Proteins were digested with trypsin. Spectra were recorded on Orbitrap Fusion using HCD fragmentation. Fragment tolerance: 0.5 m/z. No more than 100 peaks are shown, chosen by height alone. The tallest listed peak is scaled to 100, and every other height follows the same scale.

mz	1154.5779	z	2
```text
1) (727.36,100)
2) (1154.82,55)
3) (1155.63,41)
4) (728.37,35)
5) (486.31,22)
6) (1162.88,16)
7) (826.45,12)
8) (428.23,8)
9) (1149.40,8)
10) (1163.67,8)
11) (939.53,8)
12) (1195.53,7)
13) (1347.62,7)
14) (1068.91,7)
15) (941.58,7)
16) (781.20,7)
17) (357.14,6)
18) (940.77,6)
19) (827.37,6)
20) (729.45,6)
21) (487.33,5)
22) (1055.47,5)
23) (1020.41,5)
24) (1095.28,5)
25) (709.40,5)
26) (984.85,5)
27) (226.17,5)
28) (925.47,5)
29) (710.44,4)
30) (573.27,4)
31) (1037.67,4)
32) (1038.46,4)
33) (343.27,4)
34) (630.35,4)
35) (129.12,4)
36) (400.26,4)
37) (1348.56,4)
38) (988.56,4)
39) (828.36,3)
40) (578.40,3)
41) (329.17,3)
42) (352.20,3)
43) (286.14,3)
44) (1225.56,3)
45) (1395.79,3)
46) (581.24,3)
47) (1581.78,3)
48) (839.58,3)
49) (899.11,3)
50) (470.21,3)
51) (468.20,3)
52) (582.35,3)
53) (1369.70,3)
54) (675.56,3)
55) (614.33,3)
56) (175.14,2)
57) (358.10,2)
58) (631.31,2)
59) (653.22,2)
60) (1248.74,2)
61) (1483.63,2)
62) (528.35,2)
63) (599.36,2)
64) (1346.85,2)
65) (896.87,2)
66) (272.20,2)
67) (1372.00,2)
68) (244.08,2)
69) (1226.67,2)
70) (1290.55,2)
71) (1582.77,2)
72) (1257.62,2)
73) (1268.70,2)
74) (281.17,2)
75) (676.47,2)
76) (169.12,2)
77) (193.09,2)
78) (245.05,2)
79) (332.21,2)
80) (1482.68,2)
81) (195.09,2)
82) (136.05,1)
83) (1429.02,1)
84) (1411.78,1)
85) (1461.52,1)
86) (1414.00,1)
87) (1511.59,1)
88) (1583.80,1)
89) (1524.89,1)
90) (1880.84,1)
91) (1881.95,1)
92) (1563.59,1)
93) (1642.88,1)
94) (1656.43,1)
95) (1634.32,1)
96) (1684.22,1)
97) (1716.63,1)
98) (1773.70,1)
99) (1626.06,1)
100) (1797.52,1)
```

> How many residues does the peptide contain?
Residues: 23.

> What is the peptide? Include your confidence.
* APGMAPQMEQQSLLVPGSPGGQK, probability 99%

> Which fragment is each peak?
129.12	y1-H2O
169.12	b2
226.17	b3
329.17	a4
332.21	y3
357.14	b4
400.26	a5
428.23	b5
468.20	y5-H2O
486.31	y5
487.33	y5 isotope
573.27	y6
630.35	y7
653.22	b7
709.40	y8-H2O
727.36	y8
728.37	y8 isotope
826.45	y9
827.37	y9 isotope
939.53	y10
1369.70	b13
1395.79	y14
1482.68	b14
1581.78	b15
1582.77	b15 isotope

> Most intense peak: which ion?
m/z 727.36: y8, the last 8 residues (PGSPGGQK), charge 1+.

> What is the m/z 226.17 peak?
The ion b3 gives the peak at m/z 226.17; it corresponds to the first 3 residues (APG), charge 1+.